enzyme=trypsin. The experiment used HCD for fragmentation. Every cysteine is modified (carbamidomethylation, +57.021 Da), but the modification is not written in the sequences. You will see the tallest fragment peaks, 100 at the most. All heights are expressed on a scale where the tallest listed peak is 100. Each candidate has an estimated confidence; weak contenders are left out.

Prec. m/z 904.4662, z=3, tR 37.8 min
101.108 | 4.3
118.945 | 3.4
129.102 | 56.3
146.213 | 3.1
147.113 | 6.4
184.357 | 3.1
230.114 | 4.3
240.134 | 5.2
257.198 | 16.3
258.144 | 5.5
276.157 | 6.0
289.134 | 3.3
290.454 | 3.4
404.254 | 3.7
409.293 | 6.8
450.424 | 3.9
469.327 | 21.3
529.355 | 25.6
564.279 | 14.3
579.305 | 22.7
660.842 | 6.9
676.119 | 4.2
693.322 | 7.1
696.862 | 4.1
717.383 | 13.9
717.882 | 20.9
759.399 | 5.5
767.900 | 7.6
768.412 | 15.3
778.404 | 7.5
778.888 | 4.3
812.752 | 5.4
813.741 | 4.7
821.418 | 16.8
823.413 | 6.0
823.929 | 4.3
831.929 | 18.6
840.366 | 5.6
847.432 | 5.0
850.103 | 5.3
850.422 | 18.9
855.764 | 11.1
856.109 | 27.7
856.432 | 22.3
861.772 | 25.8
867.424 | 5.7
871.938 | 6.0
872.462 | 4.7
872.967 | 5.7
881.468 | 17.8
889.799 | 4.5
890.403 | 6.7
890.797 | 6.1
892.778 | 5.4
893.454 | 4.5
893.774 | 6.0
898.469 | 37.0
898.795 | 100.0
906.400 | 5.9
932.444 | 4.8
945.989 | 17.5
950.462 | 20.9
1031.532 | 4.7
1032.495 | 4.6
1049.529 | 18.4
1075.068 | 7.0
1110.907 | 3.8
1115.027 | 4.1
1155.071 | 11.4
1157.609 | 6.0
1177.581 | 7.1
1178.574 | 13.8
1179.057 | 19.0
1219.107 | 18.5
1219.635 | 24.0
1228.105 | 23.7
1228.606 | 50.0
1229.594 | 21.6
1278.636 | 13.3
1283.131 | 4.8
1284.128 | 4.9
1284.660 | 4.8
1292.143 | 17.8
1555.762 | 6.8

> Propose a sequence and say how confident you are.
KKVENTRWDYLTQVEKECKEK (0.99)

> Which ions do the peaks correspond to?
a1 = 101.108 | b2++ = 129.102 | y1 = 147.113 | internal TQ = 230.114 | b2 = 257.198 | y2-H2O = 258.144 | y2 = 276.157 | internal CK = 289.134 | y3 = 404.254 | y4 = 564.279 | b9++ = 579.305 | b10++ = 660.842 | y5 = 693.322 | b11++ = 717.383 | b11++ isotope = 717.882 | b12-NH3++ = 759.399 | b12++ = 767.900 | y6 = 821.418 | b13-NH3++ = 823.413 | b13++ = 831.929 | y20+++ = 861.772 | b14-H2O++ = 872.462 | b14-NH3++ = 872.967 | b14++ = 881.468 | precursor-H2O+++ = 898.469 | precursor-NH3+++ = 898.795 | y7-H2O = 932.444 | b15++ = 945.989 | y7 = 950.462 | y8-H2O = 1031.532 | y8-NH3 = 1032.495 | y8 = 1049.529 | b9 = 1157.609 | y9 = 1177.581 | y18++ = 1178.574 | y19-H2O++ = 1219.107 | y19++ = 1228.105 | y19++ isotope = 1228.606 | y10 = 1278.636 | b20++ = 1283.131 | y20++ = 1292.143